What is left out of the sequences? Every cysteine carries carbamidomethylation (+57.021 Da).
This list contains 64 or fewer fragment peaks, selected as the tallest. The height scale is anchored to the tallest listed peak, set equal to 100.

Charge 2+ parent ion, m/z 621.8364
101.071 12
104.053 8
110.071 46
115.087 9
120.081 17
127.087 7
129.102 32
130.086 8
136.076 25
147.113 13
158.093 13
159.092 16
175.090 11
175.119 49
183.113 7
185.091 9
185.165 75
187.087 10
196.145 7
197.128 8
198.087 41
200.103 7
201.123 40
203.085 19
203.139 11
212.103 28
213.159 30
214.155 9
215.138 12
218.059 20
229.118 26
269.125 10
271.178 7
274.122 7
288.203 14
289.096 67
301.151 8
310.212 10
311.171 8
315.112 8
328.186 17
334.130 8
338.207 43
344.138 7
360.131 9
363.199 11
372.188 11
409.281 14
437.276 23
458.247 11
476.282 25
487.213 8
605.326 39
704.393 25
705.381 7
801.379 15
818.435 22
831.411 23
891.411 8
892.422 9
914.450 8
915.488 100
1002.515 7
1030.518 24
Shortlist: {"VLDPNVELTSR": "99%"}
PTMs: none | Chemical formula: C53H91N15O19 | Theoretical neutral mass: 1241.6616 Da | Error: -2.7 ppm | Intensity explained: 36% | Species: Neurospora crassa
Assigned peaks:
  915.488 y(8)
  185.165 a(2)
  175.119 y(1)
  605.326 y(5)
  213.159 b(2)
  704.393 y(6)
  476.282 y(4)
  1030.518 y(9)
  818.435 y(7)
  328.186 b(3)
  158.093 y(1)-NH3
  458.247 y(8)^2+
  363.199 y(3)
  311.171 int PNV

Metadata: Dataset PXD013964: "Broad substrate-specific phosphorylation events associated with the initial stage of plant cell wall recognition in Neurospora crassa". Biological source: Neurospora crassa. Enzyme used for proteolysis: trypsin. Spectrometer: Q Exactive.